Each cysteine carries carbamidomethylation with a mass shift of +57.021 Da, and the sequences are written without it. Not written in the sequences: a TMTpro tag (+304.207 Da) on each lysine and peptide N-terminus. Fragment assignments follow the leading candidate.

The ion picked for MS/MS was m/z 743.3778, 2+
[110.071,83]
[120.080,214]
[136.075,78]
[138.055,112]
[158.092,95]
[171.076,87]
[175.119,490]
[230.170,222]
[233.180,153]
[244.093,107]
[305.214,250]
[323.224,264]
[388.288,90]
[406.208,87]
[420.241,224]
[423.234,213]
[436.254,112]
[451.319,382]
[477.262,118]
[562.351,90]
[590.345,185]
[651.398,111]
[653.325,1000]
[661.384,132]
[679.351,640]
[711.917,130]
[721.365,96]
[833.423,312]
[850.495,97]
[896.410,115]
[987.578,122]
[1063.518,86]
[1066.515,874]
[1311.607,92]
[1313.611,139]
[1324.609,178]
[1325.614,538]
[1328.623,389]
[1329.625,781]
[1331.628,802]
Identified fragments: y1 = 175.119; y3 = 423.234; y5 = 653.325; y8 = 896.410; y10 = 1066.515; b1 = 420.241; b2 = 477.262; b3 = 590.345; b4 = 661.384; b6 = 833.423; b8 = 1063.518; y1-NH3 = 158.092; y3-NH3 = 406.208; a3 = 562.351; internal-AGD = 244.093; immonium F = 120.080; tag ion = 305.214
Putative peptide: N(deam)GLAGDTETFR - 0.99
Modifications: deamidation on N1
Precursor mass error: -1.4 ppm
Intensity explained: 45%
Bond coverage: 7 of 10
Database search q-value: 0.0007
Source protein: Chondroitin sulfate proteoglycan 4 (CSPG4, Q6UVK1)
Protein positions: 2266-2276
Species: Homo sapiens
Order not fixed by the main ion series: G5-D6, T7-E8, T9-F10

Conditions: Material from Homo sapiens was analysed. Proteolysis was carried out with trypsin. These are HCD spectra acquired on Orbitrap Exploris 480.